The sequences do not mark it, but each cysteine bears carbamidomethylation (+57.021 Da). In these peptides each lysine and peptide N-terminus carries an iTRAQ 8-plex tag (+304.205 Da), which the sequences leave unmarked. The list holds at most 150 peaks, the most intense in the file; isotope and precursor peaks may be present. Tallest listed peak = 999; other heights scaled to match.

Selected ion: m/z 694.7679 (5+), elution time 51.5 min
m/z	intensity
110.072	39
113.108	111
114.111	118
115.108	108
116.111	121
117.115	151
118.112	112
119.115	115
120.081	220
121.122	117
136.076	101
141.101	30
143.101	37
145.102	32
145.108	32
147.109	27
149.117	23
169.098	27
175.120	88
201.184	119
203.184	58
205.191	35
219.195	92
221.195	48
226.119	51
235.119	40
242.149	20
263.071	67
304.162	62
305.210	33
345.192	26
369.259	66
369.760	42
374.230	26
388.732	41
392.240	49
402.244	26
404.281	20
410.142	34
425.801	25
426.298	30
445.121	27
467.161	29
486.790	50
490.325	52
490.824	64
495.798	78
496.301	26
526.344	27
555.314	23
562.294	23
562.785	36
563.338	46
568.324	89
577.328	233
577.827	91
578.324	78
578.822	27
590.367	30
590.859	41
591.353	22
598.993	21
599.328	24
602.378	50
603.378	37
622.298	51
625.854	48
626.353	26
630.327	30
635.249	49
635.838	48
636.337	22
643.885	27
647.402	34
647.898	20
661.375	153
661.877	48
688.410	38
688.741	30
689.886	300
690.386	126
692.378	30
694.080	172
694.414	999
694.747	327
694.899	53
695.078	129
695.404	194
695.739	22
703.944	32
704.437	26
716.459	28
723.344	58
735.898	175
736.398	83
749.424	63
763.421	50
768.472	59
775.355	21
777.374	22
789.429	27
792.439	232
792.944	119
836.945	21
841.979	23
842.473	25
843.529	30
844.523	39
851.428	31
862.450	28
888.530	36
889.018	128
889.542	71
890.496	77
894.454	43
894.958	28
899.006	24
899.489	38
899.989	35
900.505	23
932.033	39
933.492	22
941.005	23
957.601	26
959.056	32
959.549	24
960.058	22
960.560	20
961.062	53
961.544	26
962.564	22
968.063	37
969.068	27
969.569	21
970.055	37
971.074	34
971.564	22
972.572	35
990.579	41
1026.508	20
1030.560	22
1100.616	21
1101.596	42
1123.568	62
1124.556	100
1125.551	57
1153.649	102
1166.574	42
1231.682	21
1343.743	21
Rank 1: VRTDITYPAGFM[+15.9949]DVISIDKTGENFR
Estimated confidence: 99%
Other candidates: none
Modifications: oxidation on M12; Molecular formula: C140[13C]14H245N39[15N]2O47S; Intensity explained: 44%; Bond coverage: 18 of 24; Source protein: Small ribosomal subunit protein eS4 (Rps4x, P62703)
Interpreted peaks:
* 113.108 = reporter
* 114.111 = reporter
* 115.108 = reporter
* 116.111 = reporter
* 117.115 = reporter
* 118.112 = reporter
* 119.115 = reporter
* 121.122 = reporter
* 136.076 = immonium Y
* 141.101 = int PA-CO
* 169.098 = int PA
* 175.120 = y1
* 226.119 = int PAG
* 263.071 = int M[+15.9949]D
* 305.210 = intact tag
* 388.732 = b4++
* 404.281 = b1
* 410.142 = int FM[+15.9949]D
* 467.161 = int GFM[+15.9949]D
* 486.790 = b6-H2O++
* 495.798 = b6++
* 496.301 = b6++ isotope
* 568.324 = b7-H2O++
* 577.328 = b7++
* 577.827 = b7++ isotope
* 578.324 = b7++ 2nd isotope
* 578.822 = b7++ 3rd isotope
* 622.298 = y5
* 625.854 = b8++
* 626.353 = b8++ isotope
* 635.249 = int PAGFM[+15.9949]D
* 635.838 = y8++
* 636.337 = y8++ isotope
* 661.375 = b9++
* 661.877 = b9++ isotope
* 689.886 = b10++
* 690.386 = b10++ isotope
* 692.378 = y9++
* 723.344 = y6
* 735.898 = y10++
* 736.398 = y10++ isotope
* 763.421 = b11++
* 792.439 = y11++
* 792.944 = y11++ isotope
* 836.945 = b12++
* 841.979 = y12++
* 842.473 = y12++ isotope
* 889.542 = b5
* 894.454 = b13++
* 894.958 = b13++ isotope
* 899.489 = y13++
* 899.989 = y13++ isotope
* 900.505 = y13++ 2nd isotope
* 972.572 = b6-H2O
* 990.579 = b6
* 1153.649 = b7

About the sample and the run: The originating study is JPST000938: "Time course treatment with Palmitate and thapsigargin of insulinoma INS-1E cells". Species: Rattus rattus. Recorded for this sample: material: INS-1E insulinoma cells; strain: INS-1E. The proteins underwent trypsin digestion. The measurements used LTQ Orbitrap Velos as the mass spectrometer and HCD for fragmentation.